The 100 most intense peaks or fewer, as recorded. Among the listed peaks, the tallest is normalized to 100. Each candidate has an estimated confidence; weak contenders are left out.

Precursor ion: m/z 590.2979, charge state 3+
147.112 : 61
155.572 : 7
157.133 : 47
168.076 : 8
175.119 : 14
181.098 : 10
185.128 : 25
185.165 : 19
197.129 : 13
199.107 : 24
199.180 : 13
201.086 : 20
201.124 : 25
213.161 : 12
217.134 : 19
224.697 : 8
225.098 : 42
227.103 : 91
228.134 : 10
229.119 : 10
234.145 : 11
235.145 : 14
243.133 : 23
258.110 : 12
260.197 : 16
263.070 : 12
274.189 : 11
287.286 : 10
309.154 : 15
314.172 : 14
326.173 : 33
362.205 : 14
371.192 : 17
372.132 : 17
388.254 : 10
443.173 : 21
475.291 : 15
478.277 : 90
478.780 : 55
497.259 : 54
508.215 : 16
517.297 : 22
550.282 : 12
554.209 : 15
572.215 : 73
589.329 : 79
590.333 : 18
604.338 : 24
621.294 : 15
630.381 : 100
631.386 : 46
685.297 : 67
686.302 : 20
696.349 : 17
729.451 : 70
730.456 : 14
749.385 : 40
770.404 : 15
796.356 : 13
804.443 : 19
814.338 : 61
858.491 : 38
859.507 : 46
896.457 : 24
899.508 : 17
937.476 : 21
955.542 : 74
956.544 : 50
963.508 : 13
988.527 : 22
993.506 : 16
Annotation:
m/z 147.112: y1
m/z 260.197: y2
m/z 388.254: y3
m/z 517.297: y4
m/z 630.381: y5
m/z 729.451: y6
m/z 858.491: y7
m/z 955.542: y8
m/z 478.277: y8^2
m/z 225.098: b2
m/z 372.132: b3
m/z 443.173: b4
m/z 572.215: b5
m/z 685.297: b6
m/z 814.338: b7
m/z 508.215: b5-64
m/z 621.294: b6-64
m/z 185.165: int(VL-28)
m/z 199.107: int(EP-28)
m/z 201.086: int(AE)
m/z 201.124: int(EV-28)
m/z 213.161: int(VL)
m/z 227.103: int(EP)
m/z 229.119: int(EV)
m/z 243.133: int(EL)
m/z 258.110: int(EQ)
m/z 314.172: int(AEL)
m/z 326.173: int(PEV)
m/z 371.192: int(LEQ)
m/z 478.780: y8^2 M+1
m/z 631.386: y5 M+1
m/z 686.302: b6 M+1
m/z 730.456: y6 M+1
m/z 956.544: y8 M+1
Proposed sequence: SHM[Oxidation]AELEPEVLEQIK (99%)
Modifications: oxidation on M3
Calculated mass: 1767.8713 Da
Explained intensity: 63%
Bonds covered: 13 of 14
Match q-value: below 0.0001
Protein match: Translation initiation factor IF-2 (infB, Q6MMS6)
Residues: 33-47
Measured neutral mass: 1767.872 Da
Order taken from the database: S1-H2

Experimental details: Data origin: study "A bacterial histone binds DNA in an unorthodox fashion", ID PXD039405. Sample details: organism: Bdellovibrio bacteriovorus; material: cells; extract: whole cell extract; method: Q Exactive, HCD, 120 min gradient. The digesting enzyme was trypsin. Which fragmentation method? HCD.